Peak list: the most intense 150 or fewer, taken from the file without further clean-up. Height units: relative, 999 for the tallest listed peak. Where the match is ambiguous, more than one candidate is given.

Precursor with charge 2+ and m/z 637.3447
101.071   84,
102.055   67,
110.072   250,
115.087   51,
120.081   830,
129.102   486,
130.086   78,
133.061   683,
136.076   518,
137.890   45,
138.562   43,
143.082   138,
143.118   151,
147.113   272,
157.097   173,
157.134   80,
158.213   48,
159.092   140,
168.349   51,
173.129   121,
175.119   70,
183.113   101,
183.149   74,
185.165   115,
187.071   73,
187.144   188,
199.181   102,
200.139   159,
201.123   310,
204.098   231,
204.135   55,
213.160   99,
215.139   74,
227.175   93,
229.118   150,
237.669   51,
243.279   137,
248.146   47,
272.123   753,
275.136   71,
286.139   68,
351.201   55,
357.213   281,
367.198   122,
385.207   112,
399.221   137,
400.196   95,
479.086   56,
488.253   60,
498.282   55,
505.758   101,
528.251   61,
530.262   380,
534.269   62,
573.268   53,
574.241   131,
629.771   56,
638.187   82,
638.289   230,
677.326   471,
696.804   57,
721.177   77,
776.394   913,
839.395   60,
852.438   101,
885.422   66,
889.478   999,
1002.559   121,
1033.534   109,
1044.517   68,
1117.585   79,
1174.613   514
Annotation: [(147.11, "y_1"), (367.20, "y_3"), (530.26, "y_4"), (677.33, "y_5"), (776.39, "y_6"), (889.48, "y_7"), (1002.56, "y_8"), (1117.59, "y_9"), (1174.61, "y_10"), (157.10, "b_2"), (272.12, "b_3"), (385.21, "b_4"), (130.09, "y_1-NH3"), (129.10, "a_2"), (357.21, "a_4"), (185.17, "LV-CO internal"), (199.18, "IL-CO internal"), (201.12, "DI-CO internal"), (213.16, "LV internal"), (227.18, "IL internal"), (229.12, "DI internal"), (286.14, "GDI internal"), (399.22, "GDIL internal"), (120.08, "imm(F)"), (136.08, "imm(Y)")]
Proposed peptide: VGDILVFYGYK
Confidence in the match: high, 99%
Modifications: none; Molecular formula: C63H92N12O16; Calculated mass: 1272.6754 Da; Intensity explained: 62%; Residues whose order the peaks leave open: G9-Y10

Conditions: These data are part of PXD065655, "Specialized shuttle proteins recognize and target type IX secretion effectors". Organism of origin: Flavobacterium johnsoniae. The protease used was trypsin. Instrument = Q Exactive Plus. These are deconvoluted peaks, so an ion of higher charge, the precursor included, can appear at its 1+ m/z.